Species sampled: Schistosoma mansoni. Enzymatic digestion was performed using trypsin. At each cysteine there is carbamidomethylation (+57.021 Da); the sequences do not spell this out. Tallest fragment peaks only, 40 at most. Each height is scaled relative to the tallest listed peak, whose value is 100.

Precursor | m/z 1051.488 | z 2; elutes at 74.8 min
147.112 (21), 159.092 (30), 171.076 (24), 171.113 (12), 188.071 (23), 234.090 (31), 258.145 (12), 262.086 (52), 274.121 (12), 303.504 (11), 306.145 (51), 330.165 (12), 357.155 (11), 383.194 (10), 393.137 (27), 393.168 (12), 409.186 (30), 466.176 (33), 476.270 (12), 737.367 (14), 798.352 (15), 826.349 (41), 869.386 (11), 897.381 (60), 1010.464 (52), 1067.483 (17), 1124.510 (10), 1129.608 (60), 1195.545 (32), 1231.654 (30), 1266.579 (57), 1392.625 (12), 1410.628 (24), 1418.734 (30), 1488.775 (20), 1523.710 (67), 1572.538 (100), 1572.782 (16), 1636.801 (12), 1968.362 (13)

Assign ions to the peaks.
159.092: imm W
171.113: int LG
234.090: int CT-CO
258.145: int SGL
262.086: int CT
274.121: int IC
306.145: y2+
466.176: y3+
798.352: a7+
826.349: b7+
869.386: a8+
897.381: b8+
1010.464: b9+
1067.483: b10+
1124.510: b11+
1195.545: b12+
1266.579: b13+
1392.625: b15-H2O+
1410.628: b15+
1523.710: b16+
1636.801: b17+

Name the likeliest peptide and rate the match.
- SDSWVNHALGGAASGLICTW, probability 99%